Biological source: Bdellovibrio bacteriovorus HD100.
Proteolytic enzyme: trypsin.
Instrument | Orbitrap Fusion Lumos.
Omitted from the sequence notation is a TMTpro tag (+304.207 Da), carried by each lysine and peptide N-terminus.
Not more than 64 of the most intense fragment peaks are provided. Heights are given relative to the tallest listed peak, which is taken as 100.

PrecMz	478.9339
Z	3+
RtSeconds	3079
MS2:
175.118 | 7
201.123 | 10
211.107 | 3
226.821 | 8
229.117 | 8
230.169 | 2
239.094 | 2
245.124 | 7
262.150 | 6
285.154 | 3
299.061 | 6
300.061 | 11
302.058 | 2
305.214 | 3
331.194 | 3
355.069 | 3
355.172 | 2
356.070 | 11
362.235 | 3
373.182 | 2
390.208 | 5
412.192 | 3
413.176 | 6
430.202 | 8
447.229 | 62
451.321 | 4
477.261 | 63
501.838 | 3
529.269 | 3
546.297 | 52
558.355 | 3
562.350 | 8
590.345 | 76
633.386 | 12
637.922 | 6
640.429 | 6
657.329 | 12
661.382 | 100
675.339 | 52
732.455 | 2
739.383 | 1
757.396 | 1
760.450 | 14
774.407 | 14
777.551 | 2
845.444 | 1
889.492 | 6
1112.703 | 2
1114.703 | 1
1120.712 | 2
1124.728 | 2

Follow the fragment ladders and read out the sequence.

In neutral form, the 3+ precursor at m/z 478.9339 has a mass of 1433.780 Da.

Take water plus a proton (19.018) as the start and read the y series from the C-terminus:
y1 175.118: +156.100 = R
y2 262.150: +87.032 = S
y3 390.208: +128.058 = Q
y4 447.229: +57.021 = G
y5 546.297: +99.068 = V
y6 675.339: +129.042 = E
y7 774.407: +99.068 = V
y8 845.444: +71.037 = A
Step from the final y ion to the whole peptide (MH+): 589.34 = possibly E + R, or V + W, after taking off the terminal +304.21

b series, N-terminal end first, starting from the mass of a proton (1.007):
b1 362.235: +361.228 = G with the terminal +304.21
b2 477.261: +115.026 = D
b3 590.345: +113.084 = L/I
b4 661.382: +71.037 = A
b5 760.450: +99.068 = V
b6 889.492: +129.042 = E

The peptide in the match is GDLAVEVGQSR, at 1433.780 Da by calculation. Caveat: nothing in these steps tells L from I.

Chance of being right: 99%
Peak assignments: b4 (661.382); b3 (590.345); b2 (477.261); y4 (447.229); y5 (546.297); y6 (675.339); y7 (774.407); b5 (760.450); a4 (633.386); y6-H2O (657.329); internal DL-CO (201.123); y4-NH3 (430.202); a3 (562.350); internal DL (229.117); y1 (175.118); y2-NH3 (245.124); b6 (889.492); y2 (262.150); y3 (390.208); y5-NH3 (529.269); b1 (362.235); internal VGQ (285.154); intact tag (305.214); y3-NH3 (373.182); a5 (732.455); y8 (845.444)